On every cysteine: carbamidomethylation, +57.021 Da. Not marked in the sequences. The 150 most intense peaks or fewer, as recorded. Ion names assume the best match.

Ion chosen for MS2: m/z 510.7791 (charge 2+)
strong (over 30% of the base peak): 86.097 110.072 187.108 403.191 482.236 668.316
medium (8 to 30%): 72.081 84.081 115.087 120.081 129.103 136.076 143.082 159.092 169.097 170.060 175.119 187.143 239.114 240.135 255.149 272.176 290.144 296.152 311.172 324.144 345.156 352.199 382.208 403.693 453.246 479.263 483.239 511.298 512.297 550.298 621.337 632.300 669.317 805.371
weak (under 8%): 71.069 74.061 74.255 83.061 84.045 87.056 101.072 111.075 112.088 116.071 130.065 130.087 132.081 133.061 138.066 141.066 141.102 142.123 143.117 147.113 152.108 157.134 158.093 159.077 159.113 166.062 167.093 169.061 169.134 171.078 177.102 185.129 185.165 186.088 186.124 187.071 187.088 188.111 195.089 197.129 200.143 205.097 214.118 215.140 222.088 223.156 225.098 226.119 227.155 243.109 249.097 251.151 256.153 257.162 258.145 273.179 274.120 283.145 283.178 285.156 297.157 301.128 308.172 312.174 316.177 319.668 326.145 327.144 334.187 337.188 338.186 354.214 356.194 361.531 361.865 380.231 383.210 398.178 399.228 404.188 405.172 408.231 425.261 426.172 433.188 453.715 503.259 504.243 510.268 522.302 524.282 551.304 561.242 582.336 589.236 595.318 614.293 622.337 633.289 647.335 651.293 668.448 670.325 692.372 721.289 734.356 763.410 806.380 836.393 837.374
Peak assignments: 187.108 y2, 258.145 y3, 143.082 b2, 214.118 b3, 311.172 b4, 382.208 b5, 479.263 b6, 550.298 b7, 621.337 b8, 692.372 b9, 763.410 b10, 169.097 y2-H2O, 240.135 y3-H2O, 115.087 a2, 186.124 a3, 283.178 a4, 354.214 a5, 522.302 a7, 285.156 internal-AAAA, 337.188 internal-APAP, 453.246 internal-PAAAAA, 188.111 y2 M+1, 312.174 b4 M+1, 383.210 b5 M+1, 551.304 b7 M+1, 622.337 b8 M+1
Match: AAAPAPAAAAAPA
Reliability: high, 99%
Mods: none
Calculated monoisotopic mass: 1019.5400 Da
Backbone bonds with an ion: 10 of 12
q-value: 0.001
Species: Streptomyces peucetius
Precursor neutral mass: 1019.544 Da
Cleavage: one end was not made by the enzyme
Order taken from the database: P12-A13

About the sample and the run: Taxon: Streptomyces peucetius subsp. caesius. Proteolytic enzyme: trypsin. The fragmentation method was HCD, and the measurements were made on Q Exactive HF.